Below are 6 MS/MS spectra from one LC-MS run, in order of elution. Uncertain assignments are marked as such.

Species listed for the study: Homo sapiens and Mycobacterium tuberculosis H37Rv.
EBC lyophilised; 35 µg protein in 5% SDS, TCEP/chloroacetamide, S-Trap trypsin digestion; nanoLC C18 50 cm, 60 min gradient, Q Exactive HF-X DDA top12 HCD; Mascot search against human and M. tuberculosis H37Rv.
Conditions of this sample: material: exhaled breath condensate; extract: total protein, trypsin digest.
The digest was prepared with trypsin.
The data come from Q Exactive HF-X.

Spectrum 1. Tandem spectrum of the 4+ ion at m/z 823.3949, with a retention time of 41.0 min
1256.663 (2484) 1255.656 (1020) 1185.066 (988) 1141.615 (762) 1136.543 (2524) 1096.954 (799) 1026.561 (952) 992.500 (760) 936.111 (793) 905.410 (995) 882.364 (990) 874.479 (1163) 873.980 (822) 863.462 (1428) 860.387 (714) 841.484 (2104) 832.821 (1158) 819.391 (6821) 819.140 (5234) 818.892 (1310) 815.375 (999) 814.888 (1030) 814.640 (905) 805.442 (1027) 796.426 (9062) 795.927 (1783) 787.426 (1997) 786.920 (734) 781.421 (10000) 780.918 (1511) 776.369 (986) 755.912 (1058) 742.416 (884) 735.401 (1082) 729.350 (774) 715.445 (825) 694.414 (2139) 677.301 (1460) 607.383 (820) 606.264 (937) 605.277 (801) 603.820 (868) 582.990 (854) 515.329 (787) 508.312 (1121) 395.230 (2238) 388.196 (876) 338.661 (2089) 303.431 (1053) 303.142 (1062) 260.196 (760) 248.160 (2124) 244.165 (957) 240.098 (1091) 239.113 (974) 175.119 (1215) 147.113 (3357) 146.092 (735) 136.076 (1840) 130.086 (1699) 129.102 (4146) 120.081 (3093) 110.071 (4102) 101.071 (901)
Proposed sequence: QQTQHAVEGDC[Cysteinyl]DIHVLKQDGQFSVLFTK [very low, 35%]; or other [moderate, 65%]
Assignments:
1256.663 (2484)(unknown) 1255.656 (1020)(unknown) 1185.066 (988)(y20++) 1141.615 (762)(unknown) 1136.543 (2524)(unknown) 1096.954 (799)(unknown) 1026.561 (952)(y9+) 992.500 (760)(unknown) 936.111 (793)(unknown) 905.410 (995)(b8-NH3+) 882.364 (990)(b15-NH3++) 874.479 (1163)(y15++ isotope) 873.980 (822)(y15++) 863.462 (1428)(unknown) 860.387 (714)(unknown) 841.484 (2104)(y7+) 832.821 (1158)(b14-NH3++) 819.391 (6821)(precursor-NH3++++ isotope) 819.140 (5234)(precursor-NH3++++) 818.892 (1310)(precursor-H2O++++) 815.375 (999)(unknown) 814.888 (1030)(unknown) 814.640 (905)(unknown) 805.442 (1027)(y14++) 796.426 (9062)(unknown) 795.927 (1783)(unknown) 787.426 (1997)(unknown) 786.920 (734)(unknown) 781.421 (10000)(unknown) 780.918 (1511)(unknown) 776.369 (986)(b7-NH3+) 755.912 (1058)(y13++) 742.416 (884)(unknown) 735.401 (1082)(unknown) 729.350 (774)(unknown) 715.445 (825)(unknown) 694.414 (2139)(y6+) 677.301 (1460)(b6-NH3+) 607.383 (820)(y5+) 606.264 (937)(b5-NH3+) 605.277 (801)(b5-H2O+) 603.820 (868)(unknown) 582.990 (854)(y15+++) 515.329 (787)(unknown) 508.312 (1121)(y4+) 395.230 (2238)(y3+) 388.196 (876)(b7-H2O++) 338.661 (2089)(b6-H2O++) 303.431 (1053)(unknown) 303.142 (1062)(b5-H2O++) 260.196 (760)(unknown) 248.160 (2124)(y2+) 244.165 (957)(unknown) 240.098 (1091)(b2-NH3+) 239.113 (974)(b2-H2O+) 175.119 (1215)(unknown) 147.113 (3357)(y1+) 146.092 (735)(unknown) 136.076 (1840)(unknown) 130.086 (1699)(y1-NH3+) 129.102 (4146)(y1-H2O+) 120.081 (3093)(imm. F) 110.071 (4102)(imm. H) 101.071 (901)(a1+)

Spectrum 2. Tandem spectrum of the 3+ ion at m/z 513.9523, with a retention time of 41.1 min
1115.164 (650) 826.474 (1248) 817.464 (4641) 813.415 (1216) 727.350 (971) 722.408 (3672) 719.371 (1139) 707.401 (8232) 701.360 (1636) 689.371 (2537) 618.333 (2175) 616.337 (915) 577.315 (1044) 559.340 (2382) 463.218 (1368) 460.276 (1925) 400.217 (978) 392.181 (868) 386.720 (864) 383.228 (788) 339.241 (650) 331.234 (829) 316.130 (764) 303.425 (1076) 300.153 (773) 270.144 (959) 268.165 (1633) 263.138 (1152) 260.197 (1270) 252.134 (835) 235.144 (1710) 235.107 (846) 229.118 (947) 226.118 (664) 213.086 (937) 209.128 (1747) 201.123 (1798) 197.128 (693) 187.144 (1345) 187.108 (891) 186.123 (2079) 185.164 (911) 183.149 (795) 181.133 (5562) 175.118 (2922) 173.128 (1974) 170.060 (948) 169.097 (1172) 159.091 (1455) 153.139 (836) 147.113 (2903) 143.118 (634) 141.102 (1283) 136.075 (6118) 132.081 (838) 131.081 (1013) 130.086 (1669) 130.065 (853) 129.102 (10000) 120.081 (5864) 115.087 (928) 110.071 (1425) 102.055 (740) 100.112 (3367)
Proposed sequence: VK[Carbamidomethyl]DFATVYVEAIK [low, 60%]; or [Carbamidomethyl]-VKDFATVYVEAIK [very low, 15%]; or other [very low, 25%]
Too few site-determining ions to place the modification firmly.
Assignments (best match):
1115.164 (650)(unknown) 826.474 (1248)(unknown) 817.464 (4641)(unknown) 813.415 (1216)(unknown) 727.350 (971)(unknown) 722.408 (3672)(y6+) 719.371 (1139)(b6+) 707.401 (8232)(unknown) 701.360 (1636)(b6-H2O+) 689.371 (2537)(unknown) 618.333 (2175)(unknown) 616.337 (915)(unknown) 577.315 (1044)(unknown) 559.340 (2382)(y5+) 463.218 (1368)(internal-YVEA) 460.276 (1925)(y4+) 400.217 (978)(b3+) 392.181 (868)(internal-YVE) 386.720 (864)(unknown) 383.228 (788)(unknown) 339.241 (650)(unknown) 331.234 (829)(y3+) 316.130 (764)(unknown) 303.425 (1076)(unknown) 300.153 (773)(internal-VEA) 270.144 (959)(unknown) 268.165 (1633)(b2-NH3+) 263.138 (1152)(unknown) 260.197 (1270)(y2+) 252.134 (835)(unknown) 235.144 (1710)(unknown) 235.107 (846)(unknown) 229.118 (947)(unknown) 226.118 (664)(unknown) 213.086 (937)(unknown) 209.128 (1747)(unknown) 201.123 (1798)(unknown) 197.128 (693)(unknown) 187.144 (1345)(unknown) 187.108 (891)(unknown) 186.123 (2079)(unknown) 185.164 (911)(unknown) 183.149 (795)(unknown) 181.133 (5562)(unknown) 175.118 (2922)(unknown) 173.128 (1974)(unknown) 170.060 (948)(unknown) 169.097 (1172)(unknown) 159.091 (1455)(unknown) 153.139 (836)(unknown) 147.113 (2903)(y1+) 143.118 (634)(unknown) 141.102 (1283)(unknown) 136.075 (6118)(imm. Y) 132.081 (838)(unknown) 131.081 (1013)(unknown) 130.086 (1669)(y1-NH3+) 130.065 (853)(unknown) 129.102 (10000)(y1-H2O+) 120.081 (5864)(imm. F) 115.087 (928)(unknown) 110.071 (1425)(unknown) 102.055 (740)(imm. E) 100.112 (3367)(unknown)

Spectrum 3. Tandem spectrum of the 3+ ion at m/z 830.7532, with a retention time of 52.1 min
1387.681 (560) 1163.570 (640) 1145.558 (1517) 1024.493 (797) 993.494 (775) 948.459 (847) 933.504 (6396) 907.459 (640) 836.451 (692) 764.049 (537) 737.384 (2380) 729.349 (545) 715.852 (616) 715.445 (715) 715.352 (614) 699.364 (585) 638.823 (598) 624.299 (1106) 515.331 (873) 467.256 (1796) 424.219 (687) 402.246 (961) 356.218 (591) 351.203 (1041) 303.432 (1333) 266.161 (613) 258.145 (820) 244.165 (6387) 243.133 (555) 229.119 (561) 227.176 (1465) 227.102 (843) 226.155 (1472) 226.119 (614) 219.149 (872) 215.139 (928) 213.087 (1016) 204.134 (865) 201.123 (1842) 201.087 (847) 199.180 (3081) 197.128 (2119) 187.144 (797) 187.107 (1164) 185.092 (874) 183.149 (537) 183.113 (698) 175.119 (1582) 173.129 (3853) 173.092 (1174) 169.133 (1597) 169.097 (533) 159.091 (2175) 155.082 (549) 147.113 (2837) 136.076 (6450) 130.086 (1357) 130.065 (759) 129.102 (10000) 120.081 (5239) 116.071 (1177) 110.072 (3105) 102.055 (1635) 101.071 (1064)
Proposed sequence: TVGGKEDVIWELLN[Ammonia-loss]HAQEHFGK [very low, 20%]; or TVGGKEDVIWELLNHAQ[Ammonia-loss]EHFGK [very low, 15%]; or other [moderate, 65%]
Too few site-determining ions to place the modification firmly.
Assignments (best match):
1387.681 (560)(y12-H2O+) 1163.570 (640)(y10+) 1145.558 (1517)(y20++) 1024.493 (797)(y17++) 993.494 (775)(b18-NH3++) 948.459 (847)(unknown) 933.504 (6396)(unknown) 907.459 (640)(unknown) 836.451 (692)(unknown) 764.049 (537)(y20+++) 737.384 (2380)(unknown) 729.349 (545)(unknown) 715.852 (616)(unknown) 715.445 (715)(unknown) 715.352 (614)(unknown) 699.364 (585)(unknown) 638.823 (598)(y11++) 624.299 (1106)(unknown) 515.331 (873)(unknown) 467.256 (1796)(unknown) 424.219 (687)(unknown) 402.246 (961)(unknown) 356.218 (591)(internal-ELL) 351.203 (1041)(y3+) 303.432 (1333)(unknown) 266.161 (613)(unknown) 258.145 (820)(b3+) 244.165 (6387)(unknown) 243.133 (555)(unknown) 229.119 (561)(unknown) 227.176 (1465)(unknown) 227.102 (843)(unknown) 226.155 (1472)(unknown) 226.119 (614)(unknown) 219.149 (872)(unknown) 215.139 (928)(unknown) 213.087 (1016)(unknown) 204.134 (865)(y2+) 201.123 (1842)(b2+) 201.087 (847)(unknown) 199.180 (3081)(unknown) 197.128 (2119)(unknown) 187.144 (797)(unknown) 187.107 (1164)(y2-NH3+) 185.092 (874)(unknown) 183.149 (537)(unknown) 183.113 (698)(b2-H2O+) 175.119 (1582)(unknown) 173.129 (3853)(a2+) 173.092 (1174)(unknown) 169.133 (1597)(unknown) 169.097 (533)(unknown) 159.091 (2175)(imm. W) 155.082 (549)(unknown) 147.113 (2837)(y1+) 136.076 (6450)(unknown) 130.086 (1357)(y1-NH3+) 130.065 (759)(unknown) 129.102 (10000)(y1-H2O+) 120.081 (5239)(imm. F) 116.071 (1177)(unknown) 110.072 (3105)(imm. H) 102.055 (1635)(imm. E) 101.071 (1064)(imm. Q)

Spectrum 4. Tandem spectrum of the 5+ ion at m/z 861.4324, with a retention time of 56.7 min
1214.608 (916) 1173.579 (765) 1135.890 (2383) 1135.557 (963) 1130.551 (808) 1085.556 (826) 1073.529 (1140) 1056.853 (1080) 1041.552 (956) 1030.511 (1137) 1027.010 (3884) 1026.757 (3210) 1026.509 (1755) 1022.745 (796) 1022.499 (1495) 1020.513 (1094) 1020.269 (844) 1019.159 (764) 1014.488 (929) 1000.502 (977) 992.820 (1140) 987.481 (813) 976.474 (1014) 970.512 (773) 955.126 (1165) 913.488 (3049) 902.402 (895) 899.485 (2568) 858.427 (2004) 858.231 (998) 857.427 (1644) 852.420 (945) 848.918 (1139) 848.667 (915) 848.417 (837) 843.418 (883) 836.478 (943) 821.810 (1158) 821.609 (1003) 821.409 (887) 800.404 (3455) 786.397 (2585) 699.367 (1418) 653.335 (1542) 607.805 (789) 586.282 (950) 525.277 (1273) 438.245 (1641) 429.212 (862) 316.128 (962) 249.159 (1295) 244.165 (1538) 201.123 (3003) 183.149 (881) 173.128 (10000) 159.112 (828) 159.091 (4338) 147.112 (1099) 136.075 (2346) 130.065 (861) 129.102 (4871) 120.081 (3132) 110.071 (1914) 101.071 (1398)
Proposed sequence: TVGGKEDVIWELLNHAQEHFGKDK[Carbamidomethyl]PDNFQLFQSPHGK [very low, 15%]; or TVGGKEDVIWELLNHAQEHFGK[Carbamidomethyl]DKPDNFQLFQSPHGK [very low, 15%]; or other [moderate, 70%]
Too few site-determining ions to place the modification firmly.
Assignments (best match):
1214.608 (916)(b11+) 1173.579 (765)(unknown) 1135.890 (2383)(y28+++ isotope) 1135.557 (963)(y28+++) 1130.551 (808)(unknown) 1085.556 (826)(b10+) 1073.529 (1140)(y27+++) 1056.853 (1080)(unknown) 1041.552 (956)(y9+) 1030.511 (1137)(y26+++) 1027.010 (3884)(unknown) 1026.757 (3210)(unknown) 1026.509 (1755)(unknown) 1022.745 (796)(unknown) 1022.499 (1495)(unknown) 1020.513 (1094)(unknown) 1020.269 (844)(unknown) 1019.159 (764)(unknown) 1014.488 (929)(unknown) 1000.502 (977)(y17++) 992.820 (1140)(y25+++) 987.481 (813)(unknown) 976.474 (1014)(unknown) 970.512 (773)(unknown) 955.126 (1165)(y24+++) 913.488 (3049)(y8+) 902.402 (895)(unknown) 899.485 (2568)(b9+) 858.427 (2004)(unknown) 858.231 (998)(unknown) 857.427 (1644)(unknown) 852.420 (945)(unknown) 848.918 (1139)(unknown) 848.667 (915)(unknown) 848.417 (837)(unknown) 843.418 (883)(unknown) 836.478 (943)(unknown) 821.810 (1158)(y35^5 2nd isotope) 821.609 (1003)(y35^5 isotope) 821.409 (887)(y35^5) 800.404 (3455)(y7+) 786.397 (2585)(b8+) 699.367 (1418)(unknown) 653.335 (1542)(y6+) 607.805 (789)(b11++) 586.282 (950)(unknown) 525.277 (1273)(y5+) 438.245 (1641)(y4+) 429.212 (862)(internal-IWE) 316.128 (962)(internal-WE) 249.159 (1295)(unknown) 244.165 (1538)(unknown) 201.123 (3003)(b2+) 183.149 (881)(unknown) 173.128 (10000)(a2+) 159.112 (828)(unknown) 159.091 (4338)(imm. W) 147.112 (1099)(y1+) 136.075 (2346)(unknown) 130.065 (861)(unknown) 129.102 (4871)(y1-H2O+) 120.081 (3132)(imm. F) 110.071 (1914)(imm. H) 101.071 (1398)(imm. Q)

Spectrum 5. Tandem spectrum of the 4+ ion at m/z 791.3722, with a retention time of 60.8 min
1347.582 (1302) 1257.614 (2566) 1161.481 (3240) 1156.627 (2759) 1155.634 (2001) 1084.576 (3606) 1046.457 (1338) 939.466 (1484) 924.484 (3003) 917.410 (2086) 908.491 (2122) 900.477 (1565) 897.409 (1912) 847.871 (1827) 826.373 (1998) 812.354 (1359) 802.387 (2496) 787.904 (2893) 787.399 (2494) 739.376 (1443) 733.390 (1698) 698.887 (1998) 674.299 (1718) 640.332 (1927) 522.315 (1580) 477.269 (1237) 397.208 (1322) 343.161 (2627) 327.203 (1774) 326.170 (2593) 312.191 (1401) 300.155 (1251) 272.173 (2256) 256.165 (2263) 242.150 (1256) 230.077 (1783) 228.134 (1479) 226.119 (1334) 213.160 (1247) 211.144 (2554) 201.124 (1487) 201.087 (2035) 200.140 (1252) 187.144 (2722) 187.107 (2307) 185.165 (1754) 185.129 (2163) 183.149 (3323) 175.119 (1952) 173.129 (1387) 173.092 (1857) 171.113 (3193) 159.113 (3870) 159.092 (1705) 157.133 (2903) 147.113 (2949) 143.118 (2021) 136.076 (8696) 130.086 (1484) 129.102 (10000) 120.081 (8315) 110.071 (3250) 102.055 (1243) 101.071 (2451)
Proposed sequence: KDPEGLFLQDNIVAEFSVDETGQMSATAK plus a sodium ion in place of a proton (+21.982 Da), site not determined [low, 40%]; or other [low, 60%]
Assignments:
1347.582 (1302)(unknown) 1257.614 (2566)(b11+) 1161.481 (3240)(unknown) 1156.627 (2759)(unknown) 1155.634 (2001)(unknown) 1084.576 (3606)(unknown) 1046.457 (1338)(unknown) 939.466 (1484)(unknown) 924.484 (3003)(unknown) 917.410 (2086)(unknown) 908.491 (2122)(unknown) 900.477 (1565)(b8+) 897.409 (1912)(unknown) 847.871 (1827)(unknown) 826.373 (1998)(unknown) 812.354 (1359)(unknown) 802.387 (2496)(unknown) 787.904 (2893)(unknown) 787.399 (2494)(b7+) 739.376 (1443)(unknown) 733.390 (1698)(unknown) 698.887 (1998)(unknown) 674.299 (1718)(unknown) 640.332 (1927)(b6+) 522.315 (1580)(unknown) 477.269 (1237)(y5+) 397.208 (1322)(unknown) 343.161 (2627)(unknown) 327.203 (1774)(unknown) 326.170 (2593)(unknown) 312.191 (1401)(unknown) 300.155 (1251)(unknown) 272.173 (2256)(unknown) 256.165 (2263)(unknown) 242.150 (1256)(unknown) 230.077 (1783)(unknown) 228.134 (1479)(unknown) 226.119 (1334)(b2-H2O+) 213.160 (1247)(unknown) 211.144 (2554)(unknown) 201.124 (1487)(y2-NH3+) 201.087 (2035)(unknown) 200.140 (1252)(y2-H2O+) 187.144 (2722)(unknown) 187.107 (2307)(y4-NH3++) 185.165 (1754)(unknown) 185.129 (2163)(unknown) 183.149 (3323)(unknown) 175.119 (1952)(unknown) 173.129 (1387)(unknown) 173.092 (1857)(unknown) 171.113 (3193)(unknown) 159.113 (3870)(unknown) 159.092 (1705)(unknown) 157.133 (2903)(unknown) 147.113 (2949)(y1+) 143.118 (2021)(unknown) 136.076 (8696)(unknown) 130.086 (1484)(y1-NH3+) 129.102 (10000)(y1-H2O+) 120.081 (8315)(imm. F) 110.071 (3250)(unknown) 102.055 (1243)(imm. E) 101.071 (2451)(imm. Q)

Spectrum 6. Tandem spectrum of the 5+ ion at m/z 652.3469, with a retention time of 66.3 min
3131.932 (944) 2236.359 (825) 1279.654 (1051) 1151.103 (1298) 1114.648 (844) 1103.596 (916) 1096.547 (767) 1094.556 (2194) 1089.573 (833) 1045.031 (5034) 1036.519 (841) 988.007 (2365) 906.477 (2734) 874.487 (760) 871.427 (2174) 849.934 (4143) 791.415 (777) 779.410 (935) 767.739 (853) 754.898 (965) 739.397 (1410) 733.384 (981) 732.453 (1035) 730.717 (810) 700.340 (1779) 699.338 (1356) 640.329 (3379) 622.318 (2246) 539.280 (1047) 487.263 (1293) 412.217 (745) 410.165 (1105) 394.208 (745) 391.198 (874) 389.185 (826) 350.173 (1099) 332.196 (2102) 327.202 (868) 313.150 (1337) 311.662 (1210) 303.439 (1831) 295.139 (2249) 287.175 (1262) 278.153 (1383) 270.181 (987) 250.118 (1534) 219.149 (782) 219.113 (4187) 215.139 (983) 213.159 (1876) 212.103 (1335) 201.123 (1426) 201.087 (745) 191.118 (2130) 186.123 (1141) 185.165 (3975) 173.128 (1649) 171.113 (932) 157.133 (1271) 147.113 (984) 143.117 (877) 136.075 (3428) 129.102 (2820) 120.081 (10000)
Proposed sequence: VLDPNTVFALVNYISFK[Carbamidomethyl]GKWEKPFEMK [low, 55%]; or VLDPNTVFALVNYISFKGK[Carbamidomethyl]WEKPFEMK [very low, 15%]; or other [very low, 30%]
Too few site-determining ions to place the modification firmly.
Assignments (best match):
3131.932 (944)(unknown) 2236.359 (825)(unknown) 1279.654 (1051)(y10+) 1151.103 (1298)(y18++) 1114.648 (844)(unknown) 1103.596 (916)(unknown) 1096.547 (767)(unknown) 1094.556 (2194)(y17++) 1089.573 (833)(unknown) 1045.031 (5034)(y16++) 1036.519 (841)(y16-NH3++) 988.007 (2365)(y15++) 906.477 (2734)(y14++) 874.487 (760)(unknown) 871.427 (2174)(unknown) 849.934 (4143)(y13++) 791.415 (777)(y19+++) 779.410 (935)(y6+) 767.739 (853)(y18+++) 754.898 (965)(unknown) 739.397 (1410)(b7+) 733.384 (981)(unknown) 732.453 (1035)(unknown) 730.717 (810)(unknown) 700.340 (1779)(unknown) 699.338 (1356)(unknown) 640.329 (3379)(b6+) 622.318 (2246)(b6-H2O+) 539.280 (1047)(b5+) 487.263 (1293)(unknown) 412.217 (745)(internal-PNTV) 410.165 (1105)(unknown) 394.208 (745)(unknown) 391.198 (874)(internal-NYI) 389.185 (826)(y3-H2O+) 350.173 (1099)(unknown) 332.196 (2102)(internal-FAL) 327.202 (868)(internal-LVN) 313.150 (1337)(internal-PNT) 311.662 (1210)(unknown) 303.439 (1831)(unknown) 295.139 (2249)(internal-PNT-H2O) 287.175 (1262)(unknown) 278.153 (1383)(y2+) 270.181 (987)(unknown) 250.118 (1534)(unknown) 219.149 (782)(unknown) 219.113 (4187)(internal-FA) 215.139 (983)(unknown) 213.159 (1876)(b2+) 212.103 (1335)(internal-PN) 201.123 (1426)(internal-TV) 201.087 (745)(unknown) 191.118 (2130)(internal-FA-CO) 186.123 (1141)(internal-GK) 185.165 (3975)(a2+) 173.128 (1649)(internal-TV-CO) 171.113 (932)(unknown) 157.133 (1271)(unknown) 147.113 (984)(y1+) 143.117 (877)(unknown) 136.075 (3428)(imm. Y) 129.102 (2820)(y1-H2O+) 120.081 (10000)(imm. F)